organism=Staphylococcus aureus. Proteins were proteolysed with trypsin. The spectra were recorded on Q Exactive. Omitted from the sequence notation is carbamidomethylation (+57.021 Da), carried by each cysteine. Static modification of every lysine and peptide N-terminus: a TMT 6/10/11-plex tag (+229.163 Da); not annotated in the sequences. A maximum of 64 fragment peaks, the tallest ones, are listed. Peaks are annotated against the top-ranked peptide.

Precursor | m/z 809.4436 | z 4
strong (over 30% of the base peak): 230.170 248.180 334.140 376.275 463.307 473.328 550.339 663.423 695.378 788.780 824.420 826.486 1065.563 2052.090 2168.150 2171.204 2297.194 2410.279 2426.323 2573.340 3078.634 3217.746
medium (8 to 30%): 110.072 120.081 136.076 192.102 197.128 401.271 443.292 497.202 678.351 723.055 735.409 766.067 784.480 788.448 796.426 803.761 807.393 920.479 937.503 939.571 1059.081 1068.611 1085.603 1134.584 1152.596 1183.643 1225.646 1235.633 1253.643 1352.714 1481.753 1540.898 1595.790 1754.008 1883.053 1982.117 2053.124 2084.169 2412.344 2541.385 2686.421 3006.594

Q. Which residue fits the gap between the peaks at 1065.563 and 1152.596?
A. The distance between the peaks is 87.033, which fits the residue mass of serine (S), 87.032.

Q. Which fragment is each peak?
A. y1+ +K at 376.275 | y2+ +S at 463.307 | y3+ +S at 550.339 | y4+ +L at 663.423 | y5+ +Y at 826.486 | y6+ +L at 939.571 | y7+ +E at 1068.611 | y8+ +D at 1183.643 | y9+ +K at 1540.898 | y11+ +NV at 1754.008 | y12+ +E at 1883.053 | y13+ +V at 1982.117 | y15++ +ST at 1085.603 | b2+ +GR at 443.292 | b4+ +HD at 695.378 | b5+ +E at 824.420 | b6+ +L at 937.503 | b7+ +Q at 1065.563 | b8+ +S at 1152.596 | b9+ +T at 1253.643 | b10+ +V at 1352.714 | b11+ +E at 1481.753 | b12+ +N at 1595.790 | b15+++ +VKD at 723.055 | b16+++ +E at 766.067 | b17+++ +L at 803.761 | b4-NH3+ at 678.351 | b5-NH3+ at 807.393 | b6-NH3+ at 920.479 | b8-H2O+ at 1134.584 | b9-H2O+ at 1235.633 | a5+ at 796.426 | a9+ at 1225.646 | immonium H at 110.072 | immonium Y at 136.076 | cleaved tag at 230.170

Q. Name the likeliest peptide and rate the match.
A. {"GRHDELQSTVENVKDELYLSSK": 0.99}